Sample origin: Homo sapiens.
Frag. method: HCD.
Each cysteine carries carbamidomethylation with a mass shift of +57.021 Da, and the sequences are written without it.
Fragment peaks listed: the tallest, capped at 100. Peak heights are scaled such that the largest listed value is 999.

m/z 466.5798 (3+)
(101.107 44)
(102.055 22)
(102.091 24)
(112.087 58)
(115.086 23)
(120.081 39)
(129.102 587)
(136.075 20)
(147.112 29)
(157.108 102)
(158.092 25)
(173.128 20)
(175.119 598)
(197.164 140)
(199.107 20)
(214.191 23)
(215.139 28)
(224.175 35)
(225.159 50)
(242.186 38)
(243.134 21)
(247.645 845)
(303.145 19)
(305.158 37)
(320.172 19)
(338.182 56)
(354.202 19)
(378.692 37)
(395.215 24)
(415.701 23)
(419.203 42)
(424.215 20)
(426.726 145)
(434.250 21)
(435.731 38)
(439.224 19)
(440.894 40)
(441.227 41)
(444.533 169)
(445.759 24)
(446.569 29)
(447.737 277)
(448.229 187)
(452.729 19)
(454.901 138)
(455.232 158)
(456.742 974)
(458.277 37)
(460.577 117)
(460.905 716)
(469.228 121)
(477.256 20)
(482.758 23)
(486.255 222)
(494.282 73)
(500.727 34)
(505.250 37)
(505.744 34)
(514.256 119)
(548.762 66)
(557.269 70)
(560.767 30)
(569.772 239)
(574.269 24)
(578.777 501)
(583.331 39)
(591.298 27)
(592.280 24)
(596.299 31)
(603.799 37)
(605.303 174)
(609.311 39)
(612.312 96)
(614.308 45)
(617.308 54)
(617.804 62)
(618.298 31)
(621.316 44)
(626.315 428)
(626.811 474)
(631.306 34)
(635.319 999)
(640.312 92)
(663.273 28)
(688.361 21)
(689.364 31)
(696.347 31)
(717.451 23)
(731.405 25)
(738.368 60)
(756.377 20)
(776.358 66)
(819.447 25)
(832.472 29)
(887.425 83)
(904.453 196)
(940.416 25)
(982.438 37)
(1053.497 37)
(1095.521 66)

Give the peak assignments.
ion	m/z
y1	175.119
y3	494.282
y3^2	247.645
y4	609.311
y4^2	305.158
y6^2	456.742
y7^2	514.256
y8^2	578.777
y9^2	635.319
b2	242.186
b4	486.255
b6^2	395.215
b7	904.453
b7^2	452.729
b9^2	612.312
y1-H2O	157.108
y1-NH3	158.092
y3-NH3	477.256
y4-H2O	591.298
y4-NH3	592.280
y6-H2O^2	447.737
y6-NH3^2	448.229
y7-H2O^2	505.250
y7-NH3^2	505.744
y8-H2O^2	569.772
y9-H2O^2	626.315
y9-NH3^2	626.811
b2-H2O	224.175
b2-NH3	225.159
b3-NH3	354.202
b4-NH3	469.228
b7-NH3	887.425
b9-NH3^2	603.799
a1	101.107
a2	214.191
parent-H2O^3	460.577
parent-NH3^3	460.905
internal LE-CO	215.139
internal LE	243.134
internal YR	320.172
internal DFR	419.203
imm. E	102.055
imm. R-NH3	112.087
imm. F	120.081
imm. Y	136.075

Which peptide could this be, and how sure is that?
KLEDFRDYRR
Confidence: 0.95
Other possibilities: -

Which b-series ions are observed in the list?
b2, b4, b6, b7 and b9.

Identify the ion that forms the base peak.
For m/z 635.319, the assignment is y9^2: the last 9 residues (LEDFRDYRR), charge 2+.

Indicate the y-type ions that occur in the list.
y1, y3, y4, y6, y7, y8 and y9.

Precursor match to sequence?
That is an error of -2.6 ppm, since the calculated m/z is 466.5810.